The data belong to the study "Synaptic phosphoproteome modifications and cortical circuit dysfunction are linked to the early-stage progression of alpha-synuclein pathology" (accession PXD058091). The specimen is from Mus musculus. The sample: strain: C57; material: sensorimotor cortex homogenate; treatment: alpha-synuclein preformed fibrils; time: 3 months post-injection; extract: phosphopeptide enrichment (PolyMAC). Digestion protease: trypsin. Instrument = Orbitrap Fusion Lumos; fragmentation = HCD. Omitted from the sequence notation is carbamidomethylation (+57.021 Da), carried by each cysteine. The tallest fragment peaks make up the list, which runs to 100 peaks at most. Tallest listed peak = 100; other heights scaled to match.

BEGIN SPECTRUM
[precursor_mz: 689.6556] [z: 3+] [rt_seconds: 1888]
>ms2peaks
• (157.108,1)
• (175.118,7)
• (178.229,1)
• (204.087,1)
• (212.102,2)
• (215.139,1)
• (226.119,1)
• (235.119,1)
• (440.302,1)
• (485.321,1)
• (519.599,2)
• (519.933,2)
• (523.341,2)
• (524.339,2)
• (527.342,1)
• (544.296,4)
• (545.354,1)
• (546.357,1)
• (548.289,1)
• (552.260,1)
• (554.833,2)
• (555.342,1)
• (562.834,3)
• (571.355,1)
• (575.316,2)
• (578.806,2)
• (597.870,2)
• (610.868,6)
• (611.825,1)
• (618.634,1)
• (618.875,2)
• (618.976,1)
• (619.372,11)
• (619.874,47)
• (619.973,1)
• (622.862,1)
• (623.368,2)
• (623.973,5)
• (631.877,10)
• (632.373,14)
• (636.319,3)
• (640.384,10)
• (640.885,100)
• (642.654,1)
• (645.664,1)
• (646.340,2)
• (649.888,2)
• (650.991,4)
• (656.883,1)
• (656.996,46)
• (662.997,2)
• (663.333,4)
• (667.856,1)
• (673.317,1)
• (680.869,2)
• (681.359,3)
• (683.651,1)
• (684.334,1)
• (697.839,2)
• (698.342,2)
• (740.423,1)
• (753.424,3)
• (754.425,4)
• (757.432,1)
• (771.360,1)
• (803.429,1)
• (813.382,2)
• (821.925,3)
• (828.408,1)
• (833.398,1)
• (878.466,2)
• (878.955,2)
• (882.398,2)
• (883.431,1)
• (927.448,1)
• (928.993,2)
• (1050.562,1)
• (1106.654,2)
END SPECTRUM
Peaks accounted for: y1 +R = 175.118, y5 = 575.316, y7 +ID = 803.429, y9^2 +QR = 544.296, b6 = 698.342, b7 +D = 813.382, y1-H2O = 157.108, y6-NH3 = 673.317, y10-H3PO4^2 = 578.806, y11-H3PO4^2 = 636.319, b8-H3PO4 = 882.398, b12-H3PO4^2 = 697.839, prec-H3PO4^3 = 656.996, prec-H2O^3 = 683.651
Putative peptide: VPTDREDS(+79.97)QRIDELSAR - 90%
Mods: phosphorylation on S8
Elemental formula: C80H136N27O35P
Monoisotopic mass: 2065.9430 Da
Precursor mass error: +1.0 ppm
Backbone bonds with an ion: 6 of 16
Organism: Mus musculus
Observed mass: 2065.945 Da